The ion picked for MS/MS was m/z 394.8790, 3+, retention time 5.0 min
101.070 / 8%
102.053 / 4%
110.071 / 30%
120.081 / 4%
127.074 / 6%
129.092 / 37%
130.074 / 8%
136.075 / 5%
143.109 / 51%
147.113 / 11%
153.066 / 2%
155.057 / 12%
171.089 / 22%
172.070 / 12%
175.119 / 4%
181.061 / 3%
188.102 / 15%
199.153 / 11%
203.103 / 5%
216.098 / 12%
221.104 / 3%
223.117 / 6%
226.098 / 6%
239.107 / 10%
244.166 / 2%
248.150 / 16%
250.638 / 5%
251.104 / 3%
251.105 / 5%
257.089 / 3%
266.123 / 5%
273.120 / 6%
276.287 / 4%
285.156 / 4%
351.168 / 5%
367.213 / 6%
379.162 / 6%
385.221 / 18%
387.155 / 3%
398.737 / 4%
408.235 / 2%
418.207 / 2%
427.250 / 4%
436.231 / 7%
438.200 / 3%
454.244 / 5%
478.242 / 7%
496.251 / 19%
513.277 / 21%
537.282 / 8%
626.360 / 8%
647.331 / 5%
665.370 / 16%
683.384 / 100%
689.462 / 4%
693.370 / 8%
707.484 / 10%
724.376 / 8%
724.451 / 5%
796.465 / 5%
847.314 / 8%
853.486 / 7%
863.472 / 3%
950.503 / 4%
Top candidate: NTNGIGIQHTK (confidence 99%)
Chemical formula: C49H83N17O17
Calculated monoisotopic mass: 1181.6153 Da
Matched intensity: 50%
Identified fragments: imm Q = 101.070; imm H = 110.071; y1 = 147.113; int(NG) = 172.070; a2 = 188.102; b2 = 216.098; int(QH) = 266.123; int(TNG) = 273.120; int(NGI) = 285.156; y3-H2O = 367.213; y3 = 385.221; b4 = 387.155; y7++ = 398.737; y8++ = 427.250; int(GIQH) = 436.231; y4-NH3 = 496.251; y4 = 513.277; y5 = 626.360; y6-H2O = 665.370; y6 = 683.384; y7 = 796.465; y8 = 853.486; y9-NH3 = 950.503

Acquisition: The proteins had been digested by trypsin.